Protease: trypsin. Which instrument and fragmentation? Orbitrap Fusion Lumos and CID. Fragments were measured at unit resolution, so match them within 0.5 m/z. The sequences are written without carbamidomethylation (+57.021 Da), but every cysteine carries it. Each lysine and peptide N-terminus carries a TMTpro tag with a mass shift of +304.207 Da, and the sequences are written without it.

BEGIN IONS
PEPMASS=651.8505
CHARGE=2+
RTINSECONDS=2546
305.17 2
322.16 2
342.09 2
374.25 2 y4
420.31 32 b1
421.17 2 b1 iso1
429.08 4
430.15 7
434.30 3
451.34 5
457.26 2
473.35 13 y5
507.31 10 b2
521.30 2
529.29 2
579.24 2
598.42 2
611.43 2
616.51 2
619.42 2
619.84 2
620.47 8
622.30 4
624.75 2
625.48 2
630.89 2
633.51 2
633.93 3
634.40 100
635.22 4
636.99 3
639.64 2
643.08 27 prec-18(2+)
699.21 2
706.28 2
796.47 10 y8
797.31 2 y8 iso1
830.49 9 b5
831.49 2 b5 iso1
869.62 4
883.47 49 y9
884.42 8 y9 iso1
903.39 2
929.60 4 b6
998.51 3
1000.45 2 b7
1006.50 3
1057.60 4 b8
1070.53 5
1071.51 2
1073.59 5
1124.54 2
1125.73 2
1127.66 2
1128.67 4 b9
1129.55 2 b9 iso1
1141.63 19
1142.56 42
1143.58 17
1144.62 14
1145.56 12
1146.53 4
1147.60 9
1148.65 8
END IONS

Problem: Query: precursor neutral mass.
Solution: 1301.686 Da; that is (m/z − 1.00728) times 2.

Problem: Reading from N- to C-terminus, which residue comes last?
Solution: Arginine, i.e. R.

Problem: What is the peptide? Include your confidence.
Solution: DSPPEVAGAR (prob. 99%)

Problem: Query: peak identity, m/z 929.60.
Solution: Peak at m/z 929.60, assigned b6: the first 6 residues (DSPPEV), charge 1+.

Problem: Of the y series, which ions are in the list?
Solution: y4, y5, y8 and y9.

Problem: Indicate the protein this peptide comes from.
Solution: Probable arginine--tRNA ligase, mitochondrial (RARS2, Q5T160), residues 543 to 552.

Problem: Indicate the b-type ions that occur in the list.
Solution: b1, b2, b5, b6, b7, b8 and b9.